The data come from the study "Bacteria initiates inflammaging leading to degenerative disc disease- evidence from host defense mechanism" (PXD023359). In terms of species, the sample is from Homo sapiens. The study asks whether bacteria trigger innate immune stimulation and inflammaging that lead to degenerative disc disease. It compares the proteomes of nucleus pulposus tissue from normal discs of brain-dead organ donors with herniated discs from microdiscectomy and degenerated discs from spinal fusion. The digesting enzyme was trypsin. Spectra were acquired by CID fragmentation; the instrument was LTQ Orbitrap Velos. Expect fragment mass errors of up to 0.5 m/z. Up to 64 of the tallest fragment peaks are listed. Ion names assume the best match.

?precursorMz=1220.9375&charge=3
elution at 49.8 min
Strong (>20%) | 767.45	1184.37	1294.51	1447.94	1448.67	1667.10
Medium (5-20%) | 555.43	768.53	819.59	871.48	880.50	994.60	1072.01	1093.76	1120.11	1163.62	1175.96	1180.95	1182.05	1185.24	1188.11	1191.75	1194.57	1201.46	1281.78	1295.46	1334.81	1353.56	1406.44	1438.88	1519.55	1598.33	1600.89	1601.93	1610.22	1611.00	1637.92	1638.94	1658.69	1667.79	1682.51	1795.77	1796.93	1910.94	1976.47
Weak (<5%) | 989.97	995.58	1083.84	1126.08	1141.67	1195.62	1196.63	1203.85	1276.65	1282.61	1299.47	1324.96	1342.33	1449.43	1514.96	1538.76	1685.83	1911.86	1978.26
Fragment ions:
* 555.43 = y5
* 767.45 = y7
* 768.53 = y7 M+1
* 819.59 = y16^2+
* 880.50 = y8
* 994.60 = y9
* 995.58 = y9 M+1
* 1093.76 = y10
* 1163.62 = y11-NH3
* 1184.37 = y22^2+
* 1276.65 = b11-H2O
* 1281.78 = y12
* 1282.61 = y12 M+1
* 1294.51 = b11
* 1295.46 = b11 M+1
* 1406.44 = y26^2+
* 1438.88 = b26-H2O^2+
* 1447.94 = b26^2+
* 1519.55 = b13
* 1610.22 = b29^2+
* 1637.92 = y16
* 1638.94 = y16 M+1
* 1667.10 = b30^2+
* 1795.77 = b15
* 1796.93 = b15 M+1
* 1910.94 = b16
* 1911.86 = b16 M+1
Peptide matches:
1) VEYELSEE(+14.02)GDEPQYLDLPSTATSVNIPDLLPGR: 10%
2) VEYELSEEGDE(+14.02)PQYLDLPSTATSVNIPDLLPGR: 5%
3) VE(+14.02)YELSEEGDEPQYLDLPSTATSVNIPDLLPGR: 5%
4) VEYELSE(+14.02)EGDEPQYLDLPSTATSVNIPDLLPGR: 5%